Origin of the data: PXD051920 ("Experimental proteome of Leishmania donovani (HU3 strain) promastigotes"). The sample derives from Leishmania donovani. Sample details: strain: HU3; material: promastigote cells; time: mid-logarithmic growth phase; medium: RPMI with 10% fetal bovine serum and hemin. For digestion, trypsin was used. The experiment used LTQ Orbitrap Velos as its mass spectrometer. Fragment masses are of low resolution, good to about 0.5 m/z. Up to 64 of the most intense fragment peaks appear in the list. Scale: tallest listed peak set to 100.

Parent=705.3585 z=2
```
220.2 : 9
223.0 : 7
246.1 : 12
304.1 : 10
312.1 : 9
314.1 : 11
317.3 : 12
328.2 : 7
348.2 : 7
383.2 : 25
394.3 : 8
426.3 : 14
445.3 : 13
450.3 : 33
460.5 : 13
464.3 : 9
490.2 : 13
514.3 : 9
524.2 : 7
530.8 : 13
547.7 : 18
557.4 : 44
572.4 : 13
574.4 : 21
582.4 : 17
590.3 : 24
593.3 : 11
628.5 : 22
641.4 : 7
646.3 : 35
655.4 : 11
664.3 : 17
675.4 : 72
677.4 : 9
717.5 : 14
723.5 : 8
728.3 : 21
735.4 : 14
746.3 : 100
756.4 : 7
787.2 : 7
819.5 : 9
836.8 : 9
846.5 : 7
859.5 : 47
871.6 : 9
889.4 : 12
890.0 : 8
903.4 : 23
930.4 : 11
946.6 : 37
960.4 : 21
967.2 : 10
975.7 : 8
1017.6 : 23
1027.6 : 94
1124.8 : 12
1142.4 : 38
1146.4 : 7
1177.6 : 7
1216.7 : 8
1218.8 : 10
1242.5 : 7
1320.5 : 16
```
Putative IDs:
1) AASYASIATEQAAR (confidence 0.99)
Cleavages seen: 9 of 13
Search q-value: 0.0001
Measured neutral mass: 1408.702 Da
Stretches of unproven order: A1-Y4, A13-R14
Assigned peaks: {"y2": 246.1, "y3": 317.3, "y4": 445.3, "y5": 574.4, "y6": 675.4, "y7": 746.3, "y8": 859.5, "y9": 946.6, "y10": 1017.6, "b5": 464.3, "b7": 664.3, "b8": 735.4, "y5-NH3": 557.4, "b7-H2O": 646.3, "b8-H2O": 717.5}